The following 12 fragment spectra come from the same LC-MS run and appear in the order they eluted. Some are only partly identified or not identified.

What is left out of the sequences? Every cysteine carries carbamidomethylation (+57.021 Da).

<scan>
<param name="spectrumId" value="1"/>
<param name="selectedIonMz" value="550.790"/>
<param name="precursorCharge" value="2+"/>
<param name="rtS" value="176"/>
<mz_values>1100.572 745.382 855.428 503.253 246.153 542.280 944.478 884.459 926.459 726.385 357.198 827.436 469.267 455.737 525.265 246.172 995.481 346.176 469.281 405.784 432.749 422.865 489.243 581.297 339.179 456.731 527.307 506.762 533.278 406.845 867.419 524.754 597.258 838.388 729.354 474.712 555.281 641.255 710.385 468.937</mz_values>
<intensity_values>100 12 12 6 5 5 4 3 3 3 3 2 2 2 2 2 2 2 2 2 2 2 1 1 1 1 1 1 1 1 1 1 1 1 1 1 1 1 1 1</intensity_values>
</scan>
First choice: AAAVREQEAR, high, 99%
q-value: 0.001; Source protein: Vacuolar protein sorting-associated protein 52 homolog (VPS52, E1BDC9); Neutral mass: 1099.565 Da; Stretches of unproven order: A1-R5
Annotation: 1100.572 is precursor, 855.428 is b8, 503.253 is y4, 246.153 is y2, 542.280 is precursor-17^2, 926.459 is b9, 726.385 is b7, 469.281 is b5, 581.297 is b6-17, 506.762 is y9-17^2, 838.388 is b8-17

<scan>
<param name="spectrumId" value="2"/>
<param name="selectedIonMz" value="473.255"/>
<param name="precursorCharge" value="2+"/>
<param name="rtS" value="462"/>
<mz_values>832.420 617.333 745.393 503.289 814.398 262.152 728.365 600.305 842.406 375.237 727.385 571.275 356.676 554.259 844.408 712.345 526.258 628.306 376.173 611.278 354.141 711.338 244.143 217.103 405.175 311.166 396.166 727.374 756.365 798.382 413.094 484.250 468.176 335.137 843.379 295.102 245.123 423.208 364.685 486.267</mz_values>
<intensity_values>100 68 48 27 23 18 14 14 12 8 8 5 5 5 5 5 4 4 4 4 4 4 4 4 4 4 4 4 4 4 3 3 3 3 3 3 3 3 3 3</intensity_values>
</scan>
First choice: LSQNQISR, high, 99%
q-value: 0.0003; Neutral mass: 944.495 Da; Stretches of unproven order: S7-R8
Annotation: 832.420 is y7, 617.333 is y5, 745.393 is y6, 503.289 is y4, 814.398 is y7-18, 262.152 is y2, 728.365 is y6-17, 600.305 is y5-17, 375.237 is y3, 727.385 is y6-18, 571.275 is b5, 554.259 is b5-17, 244.143 is y2-18, 311.166 is b3-18, 484.250 is internal QNQI, 245.123 is y2-17, 364.685 is y6-17^2, 486.267 is y4-17

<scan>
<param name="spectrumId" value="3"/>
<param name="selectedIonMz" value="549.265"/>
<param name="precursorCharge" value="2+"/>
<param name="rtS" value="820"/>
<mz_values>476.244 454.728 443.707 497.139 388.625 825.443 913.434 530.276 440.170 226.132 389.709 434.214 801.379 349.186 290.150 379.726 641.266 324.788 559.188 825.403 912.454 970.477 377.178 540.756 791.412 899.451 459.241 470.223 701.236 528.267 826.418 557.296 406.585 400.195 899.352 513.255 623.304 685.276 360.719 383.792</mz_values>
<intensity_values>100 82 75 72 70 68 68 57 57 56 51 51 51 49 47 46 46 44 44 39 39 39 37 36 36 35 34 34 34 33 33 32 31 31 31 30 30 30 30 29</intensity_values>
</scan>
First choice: QGSTTFVSDR, high, 99%
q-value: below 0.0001; Source protein: Versican core protein (VCAN, P81282); Neutral mass: 1096.515 Da; Stretches of unproven order: Q1-G2, D9-R10
Annotation: 476.244 is y4, 290.150 is y2, 825.403 is y7, 912.454 is y8, 377.178 is y3, 540.756 is precursor-17^2, 623.304 is y5

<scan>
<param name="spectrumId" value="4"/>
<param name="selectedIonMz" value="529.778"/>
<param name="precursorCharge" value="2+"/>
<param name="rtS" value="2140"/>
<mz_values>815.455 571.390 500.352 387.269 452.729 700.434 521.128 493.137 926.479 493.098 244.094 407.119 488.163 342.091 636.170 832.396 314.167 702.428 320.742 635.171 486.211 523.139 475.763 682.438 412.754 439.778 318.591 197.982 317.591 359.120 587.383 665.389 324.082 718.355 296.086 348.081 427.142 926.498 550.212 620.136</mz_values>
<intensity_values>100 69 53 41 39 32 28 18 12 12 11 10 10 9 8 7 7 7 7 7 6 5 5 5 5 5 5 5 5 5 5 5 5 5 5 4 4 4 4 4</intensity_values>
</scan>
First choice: DQDEAIVLR, high, 99%
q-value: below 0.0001; Source protein: hyaluronoglucosaminidase (CEMIP, A0A3Q1NM28); Neutral mass: 1057.541 Da; Stretches of unproven order: D1-Q2, V7-R9
Annotation: 815.455 is y7, 571.390 is y5, 500.352 is y4, 387.269 is y3, 700.434 is y6, 244.094 is b2, 488.163 is b4, 342.091 is b3-17, 314.167 is internal EAI, 359.120 is b3, 926.498 is y8-17

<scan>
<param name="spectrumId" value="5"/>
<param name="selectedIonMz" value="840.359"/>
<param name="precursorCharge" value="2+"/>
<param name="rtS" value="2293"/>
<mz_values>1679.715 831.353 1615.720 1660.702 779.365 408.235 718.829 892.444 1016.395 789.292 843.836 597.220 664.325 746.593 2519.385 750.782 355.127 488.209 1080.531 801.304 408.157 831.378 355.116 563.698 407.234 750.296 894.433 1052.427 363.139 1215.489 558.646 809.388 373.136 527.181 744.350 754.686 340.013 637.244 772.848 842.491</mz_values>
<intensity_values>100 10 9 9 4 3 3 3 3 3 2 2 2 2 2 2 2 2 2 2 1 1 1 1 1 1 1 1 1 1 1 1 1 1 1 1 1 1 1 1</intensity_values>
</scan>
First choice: EDQYDHLDAADM[+15.9949]LK, fairly high, 90%
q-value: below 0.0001; Source protein: Heat shock 70 kDa protein 4 (HSPA4, E1BBY7); Neutral mass: 1678.703 Da; Stretches of unproven order: E1-Q3, Y4-H6, A9-D11, M12-K14
Annotation: 1679.715 is precursor, 831.353 is precursor-18^2, 779.365 is y7, 892.444 is y8, 1016.395 is b8, 664.325 is y6, 355.127 is b3-18, 1080.531 is y10-64, 407.234 is y3, 373.136 is b3, 637.244 is b11^2

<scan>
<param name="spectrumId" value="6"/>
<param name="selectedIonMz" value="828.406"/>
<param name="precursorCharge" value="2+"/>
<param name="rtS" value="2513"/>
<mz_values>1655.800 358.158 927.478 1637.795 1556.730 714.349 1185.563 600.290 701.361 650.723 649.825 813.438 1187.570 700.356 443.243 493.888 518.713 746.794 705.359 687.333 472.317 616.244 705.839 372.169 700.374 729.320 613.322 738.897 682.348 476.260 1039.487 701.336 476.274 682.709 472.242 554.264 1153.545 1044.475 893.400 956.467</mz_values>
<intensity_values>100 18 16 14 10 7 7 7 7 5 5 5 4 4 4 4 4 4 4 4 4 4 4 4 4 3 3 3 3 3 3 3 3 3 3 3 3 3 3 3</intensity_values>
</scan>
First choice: VEELEENISHLSEK, high, 99%
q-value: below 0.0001; Source protein: Formin-like protein 2 (FMNL2, A0A3Q1LSX9); Neutral mass: 1654.797 Da; Stretches of unproven order: L11-K14
Annotation: 1655.800 is precursor, 358.158 is b3, 927.478 is y8, 1556.730 is y13, 714.349 is y12^2, 1185.563 is y10, 600.290 is b5, 649.825 is y11^2, 813.438 is y7, 700.356 is y6, 705.839 is y12-17^2, 729.320 is b6, 613.322 is y5, 682.348 is y6-18, 1039.487 is y9-17, 476.274 is y4

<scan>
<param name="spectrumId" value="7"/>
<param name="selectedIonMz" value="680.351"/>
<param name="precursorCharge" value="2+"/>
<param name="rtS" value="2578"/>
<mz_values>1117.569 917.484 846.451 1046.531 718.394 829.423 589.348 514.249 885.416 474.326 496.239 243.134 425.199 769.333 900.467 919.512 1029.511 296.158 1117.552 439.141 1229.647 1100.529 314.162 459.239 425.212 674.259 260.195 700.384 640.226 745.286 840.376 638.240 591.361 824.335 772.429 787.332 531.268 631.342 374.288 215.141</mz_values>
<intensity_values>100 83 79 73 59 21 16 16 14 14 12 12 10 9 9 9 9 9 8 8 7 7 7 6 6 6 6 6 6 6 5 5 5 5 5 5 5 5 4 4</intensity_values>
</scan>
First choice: ELAEAQEDTILK, high, 99%
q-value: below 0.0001; Neutral mass: 1358.687 Da; Stretches of unproven order: E1-L2, T9-I10, L11-K12
Annotation: 1117.569 is y10, 917.484 is y8, 846.451 is y7, 1046.531 is y9, 718.394 is y6, 829.423 is y7-17, 589.348 is y5, 514.249 is b5, 474.326 is y4, 496.239 is b5-18, 243.134 is b2, 425.199 is b4-18, 900.467 is y8-17, 1029.511 is y9-17, 296.158 is b3-18, 1100.529 is y10-17, 260.195 is y2, 700.384 is y6-18, 215.141 is a2

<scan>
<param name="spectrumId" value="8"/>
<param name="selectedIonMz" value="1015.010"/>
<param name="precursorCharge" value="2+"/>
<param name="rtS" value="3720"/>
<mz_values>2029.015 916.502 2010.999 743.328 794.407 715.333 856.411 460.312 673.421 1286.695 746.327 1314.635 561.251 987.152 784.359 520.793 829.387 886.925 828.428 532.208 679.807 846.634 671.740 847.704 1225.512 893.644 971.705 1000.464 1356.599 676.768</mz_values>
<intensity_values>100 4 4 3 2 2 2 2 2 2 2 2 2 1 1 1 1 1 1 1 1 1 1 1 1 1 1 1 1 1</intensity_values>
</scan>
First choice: IAEEYHLEQQDVNSLLK, fairly high, 90%
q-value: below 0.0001; Source protein: NADH dehydrogenase [ubiquinone] 1 alpha subcomplex assembly factor 4 (NDUFAF4, A4FUH5); Neutral mass: 2028.005 Da; Stretches of unproven order: I1-H6, E8-Q9, Q10-D11, V12-N13, S14-K17
Annotation: 2029.015 is precursor, 916.502 is y8, 743.328 is b6, 715.333 is a6, 856.411 is b7, 460.312 is y4, 673.421 is y6, 1286.695 is y11, 1356.599 is b11

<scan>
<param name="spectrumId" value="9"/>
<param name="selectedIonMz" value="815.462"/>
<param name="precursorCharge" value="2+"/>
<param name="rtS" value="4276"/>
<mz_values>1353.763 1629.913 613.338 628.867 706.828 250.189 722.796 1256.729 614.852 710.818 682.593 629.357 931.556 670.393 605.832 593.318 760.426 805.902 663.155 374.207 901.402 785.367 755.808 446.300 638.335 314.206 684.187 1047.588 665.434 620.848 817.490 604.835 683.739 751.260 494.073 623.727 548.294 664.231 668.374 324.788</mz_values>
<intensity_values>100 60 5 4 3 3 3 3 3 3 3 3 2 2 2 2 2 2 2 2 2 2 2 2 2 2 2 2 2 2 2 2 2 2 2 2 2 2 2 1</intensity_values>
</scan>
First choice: LYPPLDTIRDVSLK, fairly high, 90%
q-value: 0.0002; Source protein: Malic enzyme (ME1, B8Y898); Neutral mass: 1628.909 Da; Stretches of unproven order: L1-Y2, P4-D6, T7-D10, V11-K14
Annotation: 1353.763 is y12, 628.867 is y11^2, 1256.729 is y11, 931.556 is y8, 374.207 is b3, 446.300 is y4, 668.374 is y12-18^2

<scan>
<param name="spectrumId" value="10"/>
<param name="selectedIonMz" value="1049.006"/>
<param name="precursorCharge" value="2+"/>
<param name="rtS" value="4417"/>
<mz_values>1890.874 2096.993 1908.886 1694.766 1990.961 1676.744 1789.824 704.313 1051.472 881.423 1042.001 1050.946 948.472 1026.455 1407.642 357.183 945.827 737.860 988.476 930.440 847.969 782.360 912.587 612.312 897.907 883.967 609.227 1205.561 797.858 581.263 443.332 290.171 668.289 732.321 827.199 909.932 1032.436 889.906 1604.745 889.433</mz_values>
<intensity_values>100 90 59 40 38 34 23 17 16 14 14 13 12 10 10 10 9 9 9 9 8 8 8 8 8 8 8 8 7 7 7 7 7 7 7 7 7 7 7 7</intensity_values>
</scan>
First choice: LTDIQYGREESDWTITVA, fairly high, 90%
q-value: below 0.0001; Neutral mass: 2095.997 Da; Stretches of unproven order: L1-E10, S11-D12, W13-T14, V17-A18
Annotation: 1890.874 is b16-18, 1908.886 is b16, 1694.766 is b14, 1990.961 is b17-17, 1676.744 is b14-18, 1789.824 is b15-18, 704.313 is b12^2, 1407.642 is b12, 1205.561 is b10, 290.171 is y3

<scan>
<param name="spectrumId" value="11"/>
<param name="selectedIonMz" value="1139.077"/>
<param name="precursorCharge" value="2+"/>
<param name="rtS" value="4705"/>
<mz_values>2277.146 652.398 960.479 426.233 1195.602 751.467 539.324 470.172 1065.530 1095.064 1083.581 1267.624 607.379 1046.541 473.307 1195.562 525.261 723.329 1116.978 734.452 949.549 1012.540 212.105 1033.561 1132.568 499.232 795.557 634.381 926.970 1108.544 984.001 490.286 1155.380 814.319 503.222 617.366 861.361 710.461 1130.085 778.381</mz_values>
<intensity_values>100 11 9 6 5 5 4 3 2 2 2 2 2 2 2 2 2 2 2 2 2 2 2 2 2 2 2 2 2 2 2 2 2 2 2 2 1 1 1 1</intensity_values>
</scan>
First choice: SPQLILVNM[+15.9949]ASFPECTAAAIK, fairly high, 90%
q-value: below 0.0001; Source protein: Ribosome-recycling factor, mitochondrial (MRRF, Q0VCQ4); Neutral mass: 2276.139 Da; Stretches of unproven order: S1-L4, N8-M9, S11-F12, P13-T16, A17-K21
Annotation: 2277.146 is precursor, 652.398 is b6, 960.479 is y9, 426.233 is b4, 751.467 is b7, 1083.581 is b10, 473.307 is y5, 1012.540 is b9, 1130.085 is precursor-18^2

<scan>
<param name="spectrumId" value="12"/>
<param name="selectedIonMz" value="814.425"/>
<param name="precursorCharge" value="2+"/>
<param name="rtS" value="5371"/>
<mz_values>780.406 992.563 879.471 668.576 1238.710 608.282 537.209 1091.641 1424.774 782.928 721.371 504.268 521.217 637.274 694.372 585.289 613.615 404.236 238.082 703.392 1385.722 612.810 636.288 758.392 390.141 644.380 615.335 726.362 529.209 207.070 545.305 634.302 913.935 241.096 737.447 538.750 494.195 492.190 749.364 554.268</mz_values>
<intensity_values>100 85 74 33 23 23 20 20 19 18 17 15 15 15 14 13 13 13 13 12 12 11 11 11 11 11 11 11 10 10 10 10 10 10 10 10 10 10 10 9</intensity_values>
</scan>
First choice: GM[+15.9949]GGAFVLVLYDEIK, low, 45%; or GM[+15.9949]GGAFVLVLYDELK, low, 45%
These differ only by I and L, which have the same mass.
Neutral mass: 1626.835 Da
Annotation, assuming the first: 780.406 is y6, 992.563 is y8, 879.471 is y7, 1238.710 is y10, 608.282 is a7, 537.209 is b6, 1091.641 is y9, 721.371 is a8, 504.268 is y4, 703.392 is y13-18^2, 636.288 is b7, 390.141 is b5, 749.364 is b8

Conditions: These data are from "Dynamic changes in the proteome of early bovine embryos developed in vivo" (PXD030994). This sample is of Bos taurus origin. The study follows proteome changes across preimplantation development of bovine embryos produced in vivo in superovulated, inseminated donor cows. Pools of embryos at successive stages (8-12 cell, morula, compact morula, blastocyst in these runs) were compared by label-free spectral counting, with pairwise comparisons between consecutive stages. Embryo pools lysed, reduced, alkylated and Trypsin/LysC digested with PreOmics iST kit; one embryo-equivalent (~300 ng) on Aurora C18 nanoLC column, 120 min gradient, timsTOF Pro DDA-PASEF; spectral counting quantification. Conditions of this sample: strain: Holstein (donor dams); material: pooled embryos; setting: developed in vivo; time: 8-12 cell stage. The digestion used trypsin. These spectra were measured on timsTOF Pro.